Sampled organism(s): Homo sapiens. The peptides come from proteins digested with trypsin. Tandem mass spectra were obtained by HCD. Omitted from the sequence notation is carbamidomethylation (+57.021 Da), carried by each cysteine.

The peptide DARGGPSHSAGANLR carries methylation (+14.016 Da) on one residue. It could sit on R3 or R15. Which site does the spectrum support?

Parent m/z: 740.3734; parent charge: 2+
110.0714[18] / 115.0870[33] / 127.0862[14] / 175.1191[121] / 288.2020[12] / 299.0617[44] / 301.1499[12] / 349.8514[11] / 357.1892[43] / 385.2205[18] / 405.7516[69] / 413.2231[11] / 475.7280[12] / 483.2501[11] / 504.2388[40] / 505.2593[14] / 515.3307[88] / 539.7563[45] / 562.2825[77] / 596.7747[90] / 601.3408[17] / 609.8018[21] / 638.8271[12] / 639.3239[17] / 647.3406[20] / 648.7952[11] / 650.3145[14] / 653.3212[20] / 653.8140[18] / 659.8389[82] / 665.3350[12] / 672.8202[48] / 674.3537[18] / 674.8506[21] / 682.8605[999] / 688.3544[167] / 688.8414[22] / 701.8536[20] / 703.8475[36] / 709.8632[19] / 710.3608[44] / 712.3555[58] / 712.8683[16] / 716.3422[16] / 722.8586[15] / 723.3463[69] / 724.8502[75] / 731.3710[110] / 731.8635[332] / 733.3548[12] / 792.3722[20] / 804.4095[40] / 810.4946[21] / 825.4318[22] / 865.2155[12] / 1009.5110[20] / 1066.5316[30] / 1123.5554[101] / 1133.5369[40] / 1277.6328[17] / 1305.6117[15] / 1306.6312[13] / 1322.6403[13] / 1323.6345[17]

The modification is on R3: DAR[Methyl]GGPSHSAGANLR. y1 at 175.1191, b13(2+) at 596.7747 and y12 at 1123.5554 can be explained by R3 but not by R15.

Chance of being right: 99%
Matched peaks:
m/z 682.8605: y14(2+)
m/z 731.8635: precursor-17(2+)
m/z 175.1191: y1
m/z 731.3710: precursor-18(2+)
m/z 1123.5554: y12
m/z 596.7747: b13(2+)
m/z 562.2825: y12(2+)
m/z 539.7563: b12(2+)
m/z 357.1892: b3
m/z 504.2388: b11(2+)
m/z 1066.5316: y11
m/z 825.4318: y8
m/z 674.8506: y14-17(2+) isotope
m/z 647.3406: y13(2+)
m/z 653.3212: b14(2+)
m/z 792.3722: b8
m/z 1009.5110: y10
m/z 674.3537: y14-17(2+)
m/z 110.0714: H immonium
m/z 385.2205: y3-17
m/z 1277.6328: a14
m/z 601.3408: y6
m/z 639.3239: y13-17(2+) isotope
m/z 1305.6117: b14
m/z 505.2593: y10(2+)
m/z 638.8271: y13-17(2+)
m/z 475.7280: b10(2+)
m/z 288.2020: y2
m/z 413.2231: y8(2+)